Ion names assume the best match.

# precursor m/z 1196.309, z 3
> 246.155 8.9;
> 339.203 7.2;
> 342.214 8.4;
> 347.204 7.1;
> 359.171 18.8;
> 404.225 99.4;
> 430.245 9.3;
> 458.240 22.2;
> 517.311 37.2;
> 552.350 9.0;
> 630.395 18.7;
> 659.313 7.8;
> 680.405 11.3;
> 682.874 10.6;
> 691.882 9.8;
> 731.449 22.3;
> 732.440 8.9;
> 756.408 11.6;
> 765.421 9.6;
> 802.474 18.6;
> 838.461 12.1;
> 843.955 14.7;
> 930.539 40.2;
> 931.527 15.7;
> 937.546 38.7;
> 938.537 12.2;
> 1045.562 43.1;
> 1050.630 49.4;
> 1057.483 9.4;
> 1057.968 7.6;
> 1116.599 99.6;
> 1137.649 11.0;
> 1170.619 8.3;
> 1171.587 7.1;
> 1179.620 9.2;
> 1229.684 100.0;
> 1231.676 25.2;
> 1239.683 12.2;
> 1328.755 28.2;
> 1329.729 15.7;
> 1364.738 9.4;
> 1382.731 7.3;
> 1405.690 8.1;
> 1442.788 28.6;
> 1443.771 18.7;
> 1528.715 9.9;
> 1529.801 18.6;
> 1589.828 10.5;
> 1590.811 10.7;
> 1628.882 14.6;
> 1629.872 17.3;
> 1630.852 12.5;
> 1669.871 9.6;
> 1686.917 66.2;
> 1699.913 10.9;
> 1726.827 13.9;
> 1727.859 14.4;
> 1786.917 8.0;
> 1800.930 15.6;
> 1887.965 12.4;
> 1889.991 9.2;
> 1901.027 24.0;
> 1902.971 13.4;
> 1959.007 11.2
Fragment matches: y2 +AR = 246.155 | y3 +T = 347.204 | y4 +G = 404.225 | y5 +I = 517.311 | y6 +L = 630.395 | y7 +T = 731.449 | y8 +A = 802.474 | y9 +Q = 930.539 | y10 +D = 1045.562 | y11 +A = 1116.599 | y12 +I = 1229.684 | y13 +V = 1328.755 | y14 +N = 1442.788 | y16 +PF = 1686.917 | y16++ = 843.955 | y17 +N = 1800.930 | y18 +S = 1887.965 | y19 +A = 1959.007 | b3 +KVN = 342.214 | b5 +PI = 552.350 | b6 +Q = 680.405 | b9 +SAV = 937.546 | b10 +I = 1050.630 | b11 +S = 1137.649 | b14++ +TGS = 691.882 | b15++ +F = 765.421 | b16 +V = 1628.882 | b17 +A = 1699.913 | b19 +SN = 1901.027 | b23++ = 1179.620 | y16-NH3 = 1669.871 | b14-H2O = 1364.738 | b14-H2O++ = 682.874 | b15-H2O++ = 756.408 | b23-H2O++ = 1170.619 | internal-PIQ = 339.203 | internal-NPF = 359.171 | internal-PFNV = 458.240 | b16 M+1 = 1629.872
Candidate sequences:
1. KVNPIQSAVISTGSFVASNPFNVIADQATLIGTAR 0.99
Mods: none
Formula: C159H260N44O50
Matched intensity: 77%
Bond coverage: 25 of 34
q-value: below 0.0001
Observed mass: 3585.905 Da

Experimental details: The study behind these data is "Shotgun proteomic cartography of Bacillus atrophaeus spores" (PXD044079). This one is from Bacillus atrophaeus ATCC 9372. The enzyme used for digestion was trypsin. The instrument used was Q Exactive HF.